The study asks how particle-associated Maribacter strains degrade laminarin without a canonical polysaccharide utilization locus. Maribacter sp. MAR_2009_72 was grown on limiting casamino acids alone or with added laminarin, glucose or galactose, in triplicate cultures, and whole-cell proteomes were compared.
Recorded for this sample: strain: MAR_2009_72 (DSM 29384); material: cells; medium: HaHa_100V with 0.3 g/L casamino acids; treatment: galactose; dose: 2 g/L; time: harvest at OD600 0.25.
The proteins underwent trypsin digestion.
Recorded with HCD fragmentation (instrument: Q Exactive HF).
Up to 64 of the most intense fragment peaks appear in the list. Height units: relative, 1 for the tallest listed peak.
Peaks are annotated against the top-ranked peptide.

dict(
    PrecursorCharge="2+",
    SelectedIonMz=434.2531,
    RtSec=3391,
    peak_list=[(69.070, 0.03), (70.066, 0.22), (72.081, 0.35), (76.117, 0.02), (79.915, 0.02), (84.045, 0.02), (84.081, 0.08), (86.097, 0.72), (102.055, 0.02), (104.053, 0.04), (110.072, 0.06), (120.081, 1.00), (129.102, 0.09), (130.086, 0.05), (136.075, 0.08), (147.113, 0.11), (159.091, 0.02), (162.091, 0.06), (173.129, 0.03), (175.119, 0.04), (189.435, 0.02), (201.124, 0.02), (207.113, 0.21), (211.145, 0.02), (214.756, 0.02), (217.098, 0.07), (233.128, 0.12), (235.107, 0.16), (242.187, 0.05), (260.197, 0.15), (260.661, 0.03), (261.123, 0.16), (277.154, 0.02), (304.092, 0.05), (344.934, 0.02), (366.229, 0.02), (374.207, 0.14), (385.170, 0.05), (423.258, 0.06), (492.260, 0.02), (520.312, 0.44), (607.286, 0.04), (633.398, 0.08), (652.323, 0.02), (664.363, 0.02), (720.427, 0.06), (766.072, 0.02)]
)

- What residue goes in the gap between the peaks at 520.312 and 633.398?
  The spacing comes out at 113.086. That corresponds to leucine or isoleucine (L/I), residue mass 113.084.

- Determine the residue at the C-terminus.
  Lysine, K.

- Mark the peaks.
  y1 +K at 147.113 | y2 +L at 260.197 | y3 +Y at 423.258 | y4 +P at 520.312 | y4++ at 260.661 | y5 +I at 633.398 | y6 +S at 720.427 | b2 +FS at 235.107 | y1-H2O at 129.102 | y1-NH3 at 130.086 | y2-H2O at 242.187 | b2-H2O at 217.098 | a2 at 207.113 | SI-CO internal at 173.129 | SI internal at 201.124 | IP internal at 211.145 | PY-CO internal at 233.128 | PY internal at 261.123 | YL internal at 277.154 | IPY internal at 374.207 | imm(P) at 70.066 | imm(K-NH3) at 84.081 | imm(L/I) at 86.097 | imm(F) at 120.081 | imm(Y) at 136.075

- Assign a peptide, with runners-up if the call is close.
    FSIPYLK (prob. 99%)

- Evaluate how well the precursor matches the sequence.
  The deviation from the calculated m/z of 434.2524 is +1.7 ppm.

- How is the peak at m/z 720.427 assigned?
  It is y6 at m/z 720.427: the last 6 residues (SIPYLK), charge 1+.

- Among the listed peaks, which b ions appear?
  b2.

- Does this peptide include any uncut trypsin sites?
  It has none.